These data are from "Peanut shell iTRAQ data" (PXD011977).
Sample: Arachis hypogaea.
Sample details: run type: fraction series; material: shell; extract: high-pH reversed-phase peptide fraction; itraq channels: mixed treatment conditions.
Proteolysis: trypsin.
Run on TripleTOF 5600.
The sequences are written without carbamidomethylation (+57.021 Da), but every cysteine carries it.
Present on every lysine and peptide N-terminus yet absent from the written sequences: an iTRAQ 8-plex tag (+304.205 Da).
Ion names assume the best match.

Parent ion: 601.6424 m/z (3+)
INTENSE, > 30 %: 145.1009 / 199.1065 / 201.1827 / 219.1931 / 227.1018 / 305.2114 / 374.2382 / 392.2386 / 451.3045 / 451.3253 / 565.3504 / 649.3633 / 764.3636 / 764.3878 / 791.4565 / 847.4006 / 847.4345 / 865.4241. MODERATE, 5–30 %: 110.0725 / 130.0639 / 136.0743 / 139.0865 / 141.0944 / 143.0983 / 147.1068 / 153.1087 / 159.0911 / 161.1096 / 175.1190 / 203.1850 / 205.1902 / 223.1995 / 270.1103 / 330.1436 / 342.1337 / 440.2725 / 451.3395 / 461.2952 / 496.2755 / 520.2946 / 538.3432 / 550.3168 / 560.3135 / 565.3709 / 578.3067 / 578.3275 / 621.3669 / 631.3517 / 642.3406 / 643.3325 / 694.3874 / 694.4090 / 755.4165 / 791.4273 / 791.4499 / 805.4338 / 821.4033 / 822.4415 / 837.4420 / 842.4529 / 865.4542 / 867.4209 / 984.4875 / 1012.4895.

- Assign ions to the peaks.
  451.33 [y1 +K] | 565.37 [y2 +N] | 694.41 [y3 +E] | 791.46 [y4 +P] | 520.29 [y6^2 +TF] | 392.24 [b1 +S] | 578.33 [b2 +W] | 649.36 [b3 +A] | 764.39 [b4 +N(deam)] | 865.42 [b5 +T] | 1012.49 [b6 +F] | 560.31 [b2-18] | 631.35 [b3-18] | 847.43 [b5-18] | 550.32 [a2] | 621.37 [a3] | 837.44 [a5] | 159.09 [imm W] | 305.21 [whole tag]

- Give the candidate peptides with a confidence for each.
  SWAN(deam)TFPENK [confident, 99%]

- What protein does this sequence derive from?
  Glutaredoxin-dependent peroxiredoxin (Ahy_B05g074802, Q06H32), residues 87 to 96 (other genes whose proteins hold it: 1).

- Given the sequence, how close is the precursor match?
  The error is -22.5 ppm relative to the theoretical m/z of 601.6560.

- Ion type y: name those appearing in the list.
  y1, y2, y3, y4 and y6.

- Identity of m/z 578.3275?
  At m/z 578.3275: b2, corresponding to the first 2 residues (SW), charge 1+.